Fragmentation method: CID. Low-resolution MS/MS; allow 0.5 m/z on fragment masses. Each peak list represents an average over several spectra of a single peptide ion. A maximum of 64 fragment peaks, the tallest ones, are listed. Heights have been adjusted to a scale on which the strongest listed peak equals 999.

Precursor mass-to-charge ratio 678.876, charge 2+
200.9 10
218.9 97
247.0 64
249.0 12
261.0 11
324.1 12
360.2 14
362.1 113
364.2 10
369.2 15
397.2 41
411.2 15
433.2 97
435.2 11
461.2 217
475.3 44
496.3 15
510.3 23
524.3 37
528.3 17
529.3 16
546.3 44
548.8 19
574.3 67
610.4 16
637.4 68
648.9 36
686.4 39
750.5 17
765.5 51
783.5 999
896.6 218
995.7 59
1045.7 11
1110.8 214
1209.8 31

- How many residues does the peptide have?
  Residue count: 12.

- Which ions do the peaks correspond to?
  783.5 is y(7); 896.6 is y(8); 461.2 is b(4); 1110.8 is y(10); 362.1 is b(3); 433.2 is a(4); 574.3 is b(5); 995.7 is y(9); 765.5 is y(7)-18; 546.3 is a(5); 686.4 is y(6); 1209.8 is y(11)

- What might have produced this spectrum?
    M[+15.9949]VDVIPPSEILK | firm

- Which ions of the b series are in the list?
  b3, b4 and b5.

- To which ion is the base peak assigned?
  m/z 783.5 is y(7): the last 7 residues (PPSEILK), charge 1+.